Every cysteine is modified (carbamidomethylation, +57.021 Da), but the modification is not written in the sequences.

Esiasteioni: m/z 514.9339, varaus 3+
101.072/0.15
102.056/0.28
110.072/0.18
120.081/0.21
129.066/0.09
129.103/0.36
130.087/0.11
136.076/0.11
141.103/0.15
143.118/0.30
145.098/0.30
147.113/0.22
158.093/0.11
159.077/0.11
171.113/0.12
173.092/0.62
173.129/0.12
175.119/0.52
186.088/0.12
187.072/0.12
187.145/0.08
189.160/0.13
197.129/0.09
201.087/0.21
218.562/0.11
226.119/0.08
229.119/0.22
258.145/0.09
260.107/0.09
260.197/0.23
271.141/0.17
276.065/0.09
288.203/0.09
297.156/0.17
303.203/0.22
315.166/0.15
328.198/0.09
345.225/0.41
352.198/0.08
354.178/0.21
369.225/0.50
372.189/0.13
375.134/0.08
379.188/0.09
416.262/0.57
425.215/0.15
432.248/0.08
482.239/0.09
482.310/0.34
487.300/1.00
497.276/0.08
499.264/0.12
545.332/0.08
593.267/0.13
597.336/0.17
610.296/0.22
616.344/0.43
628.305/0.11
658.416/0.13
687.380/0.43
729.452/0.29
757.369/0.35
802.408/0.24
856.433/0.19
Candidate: EK(gg)AGQLDAEAAGLR
P(correct): 0.99
Runners-up: none close
Modifications: a diglycine remnant of ubiquitin on K2
Molecular formula: C63H107N21O24
Calculated mass: 1541.7798 Da
Error: +0.1 ppm
Explained intensity: 40%
From protein: Leucine zipper putative tumor suppressor 2 (LZTS2, Q9BRK4)
Taxon: Homo sapiens
Observed mass: 1541.780 Da
Explained peaks:
101.072/0.15 (imm Q)
102.056/0.28 (a1)
110.072/0.18 (n/a)
120.081/0.21 (n/a)
129.066/0.09 (n/a)
129.103/0.36 (n/a)
130.087/0.11 (n/a)
136.076/0.11 (n/a)
141.103/0.15 (n/a)
143.118/0.30 (n/a)
145.098/0.30 (n/a)
147.113/0.22 (n/a)
158.093/0.11 (y1-NH3)
159.077/0.11 (n/a)
171.113/0.12 (n/a)
173.092/0.62 (n/a)
173.129/0.12 (n/a)
175.119/0.52 (y1)
186.088/0.12 (n/a)
187.072/0.12 (n/a)
187.145/0.08 (n/a)
189.160/0.13 (n/a)
197.129/0.09 (n/a)
201.087/0.21 (n/a)
218.562/0.11 (n/a)
226.119/0.08 (n/a)
229.119/0.22 (n/a)
258.145/0.09 (n/a)
260.107/0.09 (n/a)
260.197/0.23 (n/a)
271.141/0.17 (n/a)
276.065/0.09 (n/a)
288.203/0.09 (y2)
297.156/0.17 (n/a)
303.203/0.22 (n/a)
315.166/0.15 (n/a)
328.198/0.09 (y3-NH3)
345.225/0.41 (y3)
352.198/0.08 (n/a)
354.178/0.21 (b2-H2O)
369.225/0.50 (n/a)
372.189/0.13 (b2)
375.134/0.08 (n/a)
379.188/0.09 (n/a)
416.262/0.57 (y4)
425.215/0.15 (b3-H2O)
432.248/0.08 (n/a)
482.239/0.09 (b4-H2O)
482.310/0.34 (n/a)
487.300/1.00 (y5)
497.276/0.08 (n/a)
499.264/0.12 (K(gg)AGQ internal)
545.332/0.08 (n/a)
593.267/0.13 (n/a)
597.336/0.17 (n/a)
610.296/0.22 (b5-H2O)
616.344/0.43 (y6)
628.305/0.11 (b5)
658.416/0.13 (n/a)
687.380/0.43 (y7)
729.452/0.29 (n/a)
757.369/0.35 (n/a)
802.408/0.24 (y8)
856.433/0.19 (n/a)
Probable second peptide in the scan: TAVCDIPPR, 2+, precursor 514.76. Ions: 173.09 is b2; 369.23 is y3; 482.31 is y4; 597.34 is y5; 757.37 is y6; 856.43 is y7

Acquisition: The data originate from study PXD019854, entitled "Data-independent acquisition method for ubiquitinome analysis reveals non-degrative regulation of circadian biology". The sample derives from Homo sapiens. Sample conditions: strain: U2OS; material: cells; treatment: MG132 (proteasome inhibitor); dose: 10 µM; time: 4 h; medium: DMEM with 10% fetal bovine serum; extract: diGly (K-ε-GG) antibody enrichment; fraction: pool P2. Peptides were produced with trypsin as the protease. Instrument = Q Exactive; fragmentation = HCD.